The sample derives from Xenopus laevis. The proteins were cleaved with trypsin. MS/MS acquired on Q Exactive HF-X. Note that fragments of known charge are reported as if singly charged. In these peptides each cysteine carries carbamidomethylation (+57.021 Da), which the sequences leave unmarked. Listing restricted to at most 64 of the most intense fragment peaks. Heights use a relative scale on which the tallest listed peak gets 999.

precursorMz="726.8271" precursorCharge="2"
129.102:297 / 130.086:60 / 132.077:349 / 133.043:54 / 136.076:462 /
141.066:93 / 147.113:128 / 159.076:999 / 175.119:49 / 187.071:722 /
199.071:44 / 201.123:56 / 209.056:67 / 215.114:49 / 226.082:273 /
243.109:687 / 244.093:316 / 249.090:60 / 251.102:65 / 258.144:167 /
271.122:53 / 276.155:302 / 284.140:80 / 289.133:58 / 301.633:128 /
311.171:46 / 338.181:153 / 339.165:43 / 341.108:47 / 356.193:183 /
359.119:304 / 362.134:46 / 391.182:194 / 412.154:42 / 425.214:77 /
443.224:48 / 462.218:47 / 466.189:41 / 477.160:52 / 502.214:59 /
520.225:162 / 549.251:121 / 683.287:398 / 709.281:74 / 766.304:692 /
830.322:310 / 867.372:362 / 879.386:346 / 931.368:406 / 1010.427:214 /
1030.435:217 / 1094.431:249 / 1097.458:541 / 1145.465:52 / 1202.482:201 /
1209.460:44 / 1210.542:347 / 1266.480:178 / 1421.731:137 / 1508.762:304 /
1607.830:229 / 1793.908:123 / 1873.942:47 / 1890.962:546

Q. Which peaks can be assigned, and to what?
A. 147.11: y1, 276.16: y2, 462.22: y4, 549.25: y5, 709.28: y6, 766.30: y7, 879.39: y8, 1010.43: y9, 1097.46: y10, 1210.54: y11, 243.11: b2, 356.19: b3, 443.22: b4, 129.10: y1-H2O, 130.09: y1-NH3, 258.14: y2-H2O, 226.08: b2-NH3, 338.18: b3-H2O, 339.17: b3-NH3, 425.21: b4-H2O, 1030.44: b10-H2O, 215.11: a2, 133.04: imm(C(cam))

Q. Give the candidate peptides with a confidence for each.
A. NQLSMIGCSGEEK
Confidence: high, 99%

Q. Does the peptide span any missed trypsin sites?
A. No.